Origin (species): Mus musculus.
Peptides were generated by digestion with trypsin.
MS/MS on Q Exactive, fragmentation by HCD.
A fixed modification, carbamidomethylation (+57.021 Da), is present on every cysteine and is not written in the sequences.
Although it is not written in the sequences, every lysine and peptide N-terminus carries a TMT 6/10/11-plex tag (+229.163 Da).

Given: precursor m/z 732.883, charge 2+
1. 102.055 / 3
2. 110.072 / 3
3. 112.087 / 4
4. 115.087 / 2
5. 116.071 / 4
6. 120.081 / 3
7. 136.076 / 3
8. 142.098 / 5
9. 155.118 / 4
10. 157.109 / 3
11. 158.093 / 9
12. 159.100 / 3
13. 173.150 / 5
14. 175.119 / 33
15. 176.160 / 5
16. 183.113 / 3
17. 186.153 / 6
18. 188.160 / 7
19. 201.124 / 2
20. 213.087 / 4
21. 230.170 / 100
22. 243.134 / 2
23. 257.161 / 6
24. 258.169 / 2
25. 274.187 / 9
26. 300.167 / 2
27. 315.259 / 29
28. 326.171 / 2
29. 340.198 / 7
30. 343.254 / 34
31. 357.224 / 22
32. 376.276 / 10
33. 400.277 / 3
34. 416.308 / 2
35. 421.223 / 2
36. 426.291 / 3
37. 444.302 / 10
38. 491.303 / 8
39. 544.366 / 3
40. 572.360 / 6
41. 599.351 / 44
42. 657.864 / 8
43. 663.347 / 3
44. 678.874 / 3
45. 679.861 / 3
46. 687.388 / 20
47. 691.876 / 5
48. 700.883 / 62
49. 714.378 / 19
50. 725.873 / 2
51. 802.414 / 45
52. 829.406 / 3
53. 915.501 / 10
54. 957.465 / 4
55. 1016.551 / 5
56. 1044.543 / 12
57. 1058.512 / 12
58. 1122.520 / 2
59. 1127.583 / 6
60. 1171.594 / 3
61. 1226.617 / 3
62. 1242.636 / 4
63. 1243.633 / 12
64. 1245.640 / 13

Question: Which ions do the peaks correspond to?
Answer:
230.170 → intact tag
700.883 → p-CH4SO^2+
802.414 → b5
599.351 → y5-CH4SO
343.254 → b1
175.119 → y1
315.259 → a1
357.224 → y3-CH4SO
687.388 → b4
714.378 → y6-CH4SO
1058.512 → y9-CH4SO
1044.543 → b7
915.501 → b6
444.302 → b2
158.093 → y1-NH3
274.187 → y2
1127.583 → b8-CH4SO
572.360 → b3
257.161 → y2-NH3
1016.551 → a7
112.087 → imm R-NH3
957.465 → y8-CH4SO
663.347 → y5
102.055 → imm E
426.291 → b2-H2O
157.109 → y1-H2O
544.366 → a3
829.406 → y7-CH4SO
416.308 → a2
1122.520 → y9
421.223 → y3

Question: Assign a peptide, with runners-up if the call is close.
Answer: LTQDDLEM[+15.9949]VR, very strong